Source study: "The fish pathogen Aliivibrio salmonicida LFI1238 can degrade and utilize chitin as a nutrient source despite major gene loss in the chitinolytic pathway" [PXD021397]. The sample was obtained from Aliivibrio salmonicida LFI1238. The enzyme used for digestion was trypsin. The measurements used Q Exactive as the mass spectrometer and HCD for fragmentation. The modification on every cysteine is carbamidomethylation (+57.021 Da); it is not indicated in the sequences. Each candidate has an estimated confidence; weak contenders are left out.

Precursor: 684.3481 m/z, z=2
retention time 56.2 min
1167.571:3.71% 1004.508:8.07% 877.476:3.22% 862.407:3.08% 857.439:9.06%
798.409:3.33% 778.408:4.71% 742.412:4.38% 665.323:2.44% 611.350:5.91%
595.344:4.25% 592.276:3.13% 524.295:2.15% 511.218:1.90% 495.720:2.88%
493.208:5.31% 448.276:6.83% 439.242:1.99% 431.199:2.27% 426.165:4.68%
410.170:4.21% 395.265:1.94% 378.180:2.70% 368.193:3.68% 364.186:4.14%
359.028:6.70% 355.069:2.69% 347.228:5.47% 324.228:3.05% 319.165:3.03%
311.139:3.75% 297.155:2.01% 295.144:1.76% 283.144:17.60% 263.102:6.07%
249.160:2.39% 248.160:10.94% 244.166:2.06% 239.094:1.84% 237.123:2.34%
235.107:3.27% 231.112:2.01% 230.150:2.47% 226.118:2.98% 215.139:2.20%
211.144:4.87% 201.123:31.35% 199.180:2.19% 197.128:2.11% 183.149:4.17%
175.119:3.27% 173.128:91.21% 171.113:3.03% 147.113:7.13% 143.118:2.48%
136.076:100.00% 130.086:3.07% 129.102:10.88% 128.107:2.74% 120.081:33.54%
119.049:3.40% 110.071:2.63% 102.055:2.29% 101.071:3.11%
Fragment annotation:
  147.113 y1
  248.160 y2
  347.228 y3
  448.276 y4
  595.344 y5
  742.412 y6
  857.439 y7
  1004.508 y8
  1167.571 y9
  201.123 b2
  364.186 b3
  129.102 y1-H2O
  130.086 y1-NH3
  230.150 y2-H2O
  173.128 a2
  235.107 int. FD-CO
  263.102 int. FD
  283.144 int. YF-CO
  295.144 int. FF
  311.139 int. YF
  410.170 int. FDF
  426.165 int. YFD
  511.218 int. DFFT
  120.081 immonium F
  136.076 immonium Y
First choice: SLYFDFFTVTK
P(correct): 99%
Could also be: none found
Elemental formula: C68H94N12O18
Theoretical neutral mass: 1366.6809 Da
Precursor error: +0.5 ppm
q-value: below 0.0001
Species: Aliivibrio salmonicida
Residues the ladder does not order: S1-L2